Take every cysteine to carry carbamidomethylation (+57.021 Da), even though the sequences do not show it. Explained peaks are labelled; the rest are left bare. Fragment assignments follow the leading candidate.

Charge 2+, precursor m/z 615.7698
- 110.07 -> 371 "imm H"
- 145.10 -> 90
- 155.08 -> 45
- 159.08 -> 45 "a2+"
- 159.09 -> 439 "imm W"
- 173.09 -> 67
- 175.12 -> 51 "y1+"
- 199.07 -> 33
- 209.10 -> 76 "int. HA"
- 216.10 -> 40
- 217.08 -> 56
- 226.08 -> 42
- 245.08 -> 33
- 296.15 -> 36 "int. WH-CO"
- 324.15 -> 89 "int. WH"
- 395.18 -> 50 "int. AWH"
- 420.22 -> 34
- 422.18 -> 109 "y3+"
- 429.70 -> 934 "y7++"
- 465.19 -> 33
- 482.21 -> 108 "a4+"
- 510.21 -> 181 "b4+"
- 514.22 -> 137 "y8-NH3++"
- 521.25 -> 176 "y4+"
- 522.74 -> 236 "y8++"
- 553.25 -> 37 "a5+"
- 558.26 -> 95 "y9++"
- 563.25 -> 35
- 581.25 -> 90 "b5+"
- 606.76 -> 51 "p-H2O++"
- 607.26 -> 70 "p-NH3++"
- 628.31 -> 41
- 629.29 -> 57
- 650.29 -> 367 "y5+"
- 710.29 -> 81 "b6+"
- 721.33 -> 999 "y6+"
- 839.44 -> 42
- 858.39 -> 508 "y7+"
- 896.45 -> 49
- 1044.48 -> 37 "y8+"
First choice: DAWHAEVSCR
Match probability: 99%
Modified residues: only the fixed ones
Theoretical neutral mass: 1229.5248 Da
Mass error: +0.2 ppm
Cleavages seen: 8 of 9
Observed mass: 1229.525 Da
Order not shown by the fragments: S8-C9

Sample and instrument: Sample details: run type: standard. Fragmentation was carried out by HCD. Sample: chemically synthesised peptides.